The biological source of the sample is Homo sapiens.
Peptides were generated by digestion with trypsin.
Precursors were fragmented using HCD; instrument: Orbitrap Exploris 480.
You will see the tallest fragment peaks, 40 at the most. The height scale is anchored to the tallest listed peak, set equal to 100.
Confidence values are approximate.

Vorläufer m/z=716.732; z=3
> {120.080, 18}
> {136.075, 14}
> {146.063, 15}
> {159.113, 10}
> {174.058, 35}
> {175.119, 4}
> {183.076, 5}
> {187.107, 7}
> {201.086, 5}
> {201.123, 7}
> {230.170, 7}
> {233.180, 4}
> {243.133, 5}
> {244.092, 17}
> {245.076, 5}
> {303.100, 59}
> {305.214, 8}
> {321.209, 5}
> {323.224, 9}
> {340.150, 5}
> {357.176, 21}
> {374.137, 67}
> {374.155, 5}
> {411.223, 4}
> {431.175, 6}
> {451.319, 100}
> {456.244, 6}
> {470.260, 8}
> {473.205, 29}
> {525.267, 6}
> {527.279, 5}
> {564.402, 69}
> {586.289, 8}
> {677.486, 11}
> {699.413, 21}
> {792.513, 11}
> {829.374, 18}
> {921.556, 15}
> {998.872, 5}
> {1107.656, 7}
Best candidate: (+42.01)-MEAVLNELVSVEDLLK(+304.21) [high, 99%]
Bond coverage: 12 of 15
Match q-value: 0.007
Protein's organism: Homo sapiens
Observed mass: 2147.174 Da
Residues whose order the peaks leave open: N6-E7, L8-V9, S10-V11
Fragment assignments:
  146.06 a1
  159.11 VS-CO internal
  174.06 b1
  183.08 EA-H2O internal
  187.11 VS internal
  201.09 EA internal
  243.13 EL internal
  244.09 NE internal
  245.08 ED internal
  303.10 b2
  305.21 intact tag
  357.18 LNE internal
  374.14 b3
  431.18 SVED internal
  451.32 y1
  456.24 VLNE internal
  470.26 LNEL internal
  473.21 b4
  564.40 y2
  586.29 b5
  677.49 y3
  792.51 y4
  829.37 b7
  921.56 y5
  1107.66 y7